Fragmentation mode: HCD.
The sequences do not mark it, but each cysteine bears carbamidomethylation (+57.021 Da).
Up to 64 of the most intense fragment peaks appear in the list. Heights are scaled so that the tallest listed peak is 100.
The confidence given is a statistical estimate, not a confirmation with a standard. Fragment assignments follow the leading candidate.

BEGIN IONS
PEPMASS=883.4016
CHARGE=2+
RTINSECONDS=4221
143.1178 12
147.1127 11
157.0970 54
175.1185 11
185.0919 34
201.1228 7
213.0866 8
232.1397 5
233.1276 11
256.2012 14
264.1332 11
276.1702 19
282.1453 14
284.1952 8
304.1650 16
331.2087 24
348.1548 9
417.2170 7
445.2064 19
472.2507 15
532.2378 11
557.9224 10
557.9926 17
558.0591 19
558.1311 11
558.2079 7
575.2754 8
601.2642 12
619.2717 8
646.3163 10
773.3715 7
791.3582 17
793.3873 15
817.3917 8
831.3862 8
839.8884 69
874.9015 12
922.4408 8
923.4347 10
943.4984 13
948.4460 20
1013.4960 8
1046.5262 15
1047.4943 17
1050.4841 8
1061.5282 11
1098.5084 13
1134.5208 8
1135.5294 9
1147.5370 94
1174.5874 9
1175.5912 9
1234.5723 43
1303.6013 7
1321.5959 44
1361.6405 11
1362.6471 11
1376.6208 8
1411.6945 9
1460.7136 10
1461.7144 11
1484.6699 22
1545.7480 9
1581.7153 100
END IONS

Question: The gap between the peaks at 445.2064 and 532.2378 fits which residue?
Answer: The observed gap, 87.0314, agrees with the residue mass of serine (S), 87.0320.

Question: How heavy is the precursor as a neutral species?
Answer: Multiplying (m/z − 1.00728) by 2 gives a neutral mass of 1764.789 Da.

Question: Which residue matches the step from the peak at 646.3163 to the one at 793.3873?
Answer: The gap comes to 147.0710. The residue that fits is phenylalanine (F), residue mass 147.0684.

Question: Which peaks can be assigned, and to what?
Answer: {"a2": 157.0970, "y1": 175.1185, "b2": 185.0919, "y2": 232.1397, "b3-H2O": 264.1332, "b3": 282.1453, "y3": 331.2087, "internal PYS": 348.1548, "b4": 445.2064, "b5": 532.2378, "y5": 575.2754, "b6-H2O": 601.2642, "b6": 619.2717, "y6": 646.3163, "y14²⁺": 791.3582, "y7": 793.3873, "y15-NH3²⁺": 831.3862, "y15²⁺": 839.8884, "parent-NH3²⁺": 874.9015, "y9": 1050.4841, "y10": 1147.5370, "y11": 1234.5723, "y12-H2O": 1303.6013, "y12": 1321.5959, "y13": 1484.6699, "y14": 1581.7153}

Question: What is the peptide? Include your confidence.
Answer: SPPYSSPQEFAQ[+0.9840]DVGR (0.99)

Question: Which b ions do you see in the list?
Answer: b2, b3, b4, b5 and b6.

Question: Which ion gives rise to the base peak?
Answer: Ion y14 is the peak at m/z 1581.7153: the last 14 residues (PYSSPQEFAQDVGR), charge 1+.

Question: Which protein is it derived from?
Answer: Transcription intermediary factor 1-beta (TRIM28, Q13263), residues 752 to 767.